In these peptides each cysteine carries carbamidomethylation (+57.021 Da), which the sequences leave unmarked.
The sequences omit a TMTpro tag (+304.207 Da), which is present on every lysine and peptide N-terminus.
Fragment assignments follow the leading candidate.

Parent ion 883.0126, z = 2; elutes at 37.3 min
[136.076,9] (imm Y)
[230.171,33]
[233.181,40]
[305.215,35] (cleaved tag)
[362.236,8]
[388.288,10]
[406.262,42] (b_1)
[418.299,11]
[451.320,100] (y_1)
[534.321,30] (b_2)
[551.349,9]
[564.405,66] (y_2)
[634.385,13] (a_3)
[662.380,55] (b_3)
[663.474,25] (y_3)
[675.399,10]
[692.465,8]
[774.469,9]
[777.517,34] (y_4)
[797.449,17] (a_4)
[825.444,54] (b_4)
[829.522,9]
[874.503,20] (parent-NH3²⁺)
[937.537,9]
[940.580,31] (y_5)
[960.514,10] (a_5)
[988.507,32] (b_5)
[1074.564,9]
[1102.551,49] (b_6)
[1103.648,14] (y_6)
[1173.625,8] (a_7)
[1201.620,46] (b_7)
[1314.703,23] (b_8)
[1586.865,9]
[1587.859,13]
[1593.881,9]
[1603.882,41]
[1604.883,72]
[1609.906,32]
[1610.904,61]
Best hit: TQQYYNVLK
Estimated probability: 0.99
Lower-ranked matches: none close
Modified residues: only the fixed ones | Chemical formula: C69[13C]14H131N15[15N]4O22 | Error: +2.2 ppm | From protein: Medium-chain acyl-CoA ligase ACSF2, mitochondrial (ACSF2, Q96CM8) | Residues whose order the peaks leave open: none

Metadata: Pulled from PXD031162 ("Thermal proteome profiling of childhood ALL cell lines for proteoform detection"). The specimen is from Homo sapiens. Sample conditions: material: cells; health: childhood B cell precursor acute lymphoblastic leukemia; extract: soluble protein after heat treatment; fraction: 56. Cleaved with trypsin. The measurements used Q Exactive HF as the mass spectrometer and HCD for fragmentation.